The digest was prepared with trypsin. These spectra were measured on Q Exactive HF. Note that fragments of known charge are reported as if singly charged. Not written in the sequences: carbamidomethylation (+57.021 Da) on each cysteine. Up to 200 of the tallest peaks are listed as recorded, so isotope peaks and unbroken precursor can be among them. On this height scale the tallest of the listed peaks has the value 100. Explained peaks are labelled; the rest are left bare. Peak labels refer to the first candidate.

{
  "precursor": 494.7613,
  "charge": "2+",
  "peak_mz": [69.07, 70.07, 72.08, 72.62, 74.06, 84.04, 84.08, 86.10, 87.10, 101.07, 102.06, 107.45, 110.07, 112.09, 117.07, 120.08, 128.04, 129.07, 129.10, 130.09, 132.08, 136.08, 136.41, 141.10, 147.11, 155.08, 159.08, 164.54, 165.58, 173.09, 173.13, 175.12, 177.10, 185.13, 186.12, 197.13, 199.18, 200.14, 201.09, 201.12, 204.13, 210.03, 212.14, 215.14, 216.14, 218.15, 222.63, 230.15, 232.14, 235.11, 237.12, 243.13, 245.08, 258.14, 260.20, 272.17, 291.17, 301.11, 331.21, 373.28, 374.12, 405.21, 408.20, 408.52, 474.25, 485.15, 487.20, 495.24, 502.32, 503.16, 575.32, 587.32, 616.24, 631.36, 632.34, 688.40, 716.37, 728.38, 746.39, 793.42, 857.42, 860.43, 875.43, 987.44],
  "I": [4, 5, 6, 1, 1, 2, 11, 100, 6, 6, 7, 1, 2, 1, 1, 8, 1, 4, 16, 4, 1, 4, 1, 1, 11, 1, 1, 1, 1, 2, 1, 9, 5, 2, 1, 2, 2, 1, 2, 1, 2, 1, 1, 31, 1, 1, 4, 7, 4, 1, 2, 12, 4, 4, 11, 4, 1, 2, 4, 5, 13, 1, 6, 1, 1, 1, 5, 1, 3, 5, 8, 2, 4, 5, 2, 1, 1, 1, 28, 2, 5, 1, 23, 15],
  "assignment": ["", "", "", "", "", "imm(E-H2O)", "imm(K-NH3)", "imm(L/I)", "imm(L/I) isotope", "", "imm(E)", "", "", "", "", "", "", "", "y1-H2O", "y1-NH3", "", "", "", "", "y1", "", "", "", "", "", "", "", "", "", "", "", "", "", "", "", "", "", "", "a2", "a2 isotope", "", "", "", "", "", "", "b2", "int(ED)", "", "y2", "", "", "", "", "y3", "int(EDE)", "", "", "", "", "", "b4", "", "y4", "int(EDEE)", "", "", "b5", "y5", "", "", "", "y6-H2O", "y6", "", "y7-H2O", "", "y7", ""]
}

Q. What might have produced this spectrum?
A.
* IEDEEILK - 0.99

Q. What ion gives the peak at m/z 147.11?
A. m/z 147.11 represents y1, namely the last residue (K), charge 1+.

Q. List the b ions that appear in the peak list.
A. b2, b4 and b5.

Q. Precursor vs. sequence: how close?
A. Error in ppm: -4.4 (calculated m/z 494.7635).

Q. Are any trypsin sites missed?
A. Missed sites: 0.